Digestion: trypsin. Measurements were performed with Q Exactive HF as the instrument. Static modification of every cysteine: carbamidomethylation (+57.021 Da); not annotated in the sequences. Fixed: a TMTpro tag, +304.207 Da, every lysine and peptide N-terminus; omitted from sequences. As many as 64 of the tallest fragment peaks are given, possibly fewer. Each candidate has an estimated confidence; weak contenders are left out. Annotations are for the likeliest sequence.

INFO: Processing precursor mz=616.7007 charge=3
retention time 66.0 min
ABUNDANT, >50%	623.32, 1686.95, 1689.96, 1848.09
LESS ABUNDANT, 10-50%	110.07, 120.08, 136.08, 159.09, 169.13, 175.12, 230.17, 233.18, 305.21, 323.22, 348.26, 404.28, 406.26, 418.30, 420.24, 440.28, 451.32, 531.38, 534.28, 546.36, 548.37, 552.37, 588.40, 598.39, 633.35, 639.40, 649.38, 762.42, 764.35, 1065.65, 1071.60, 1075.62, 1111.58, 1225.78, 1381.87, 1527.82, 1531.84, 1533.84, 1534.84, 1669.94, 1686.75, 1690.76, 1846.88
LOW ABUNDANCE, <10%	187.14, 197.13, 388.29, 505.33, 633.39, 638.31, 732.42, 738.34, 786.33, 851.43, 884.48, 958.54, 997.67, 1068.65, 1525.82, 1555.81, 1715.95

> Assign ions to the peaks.
175.12 [y1], 623.32 [y5], 738.34 [y6], 851.43 [y7], 1111.58 [y9], 997.67 [b3], 1225.78 [b5], 1381.87 [b7], 1848.09 [precursor], 120.08 [F immonium], 136.08 [Y immonium], 305.21 [tag ion]

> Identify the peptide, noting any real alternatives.
  KFIIDVGYER - 99%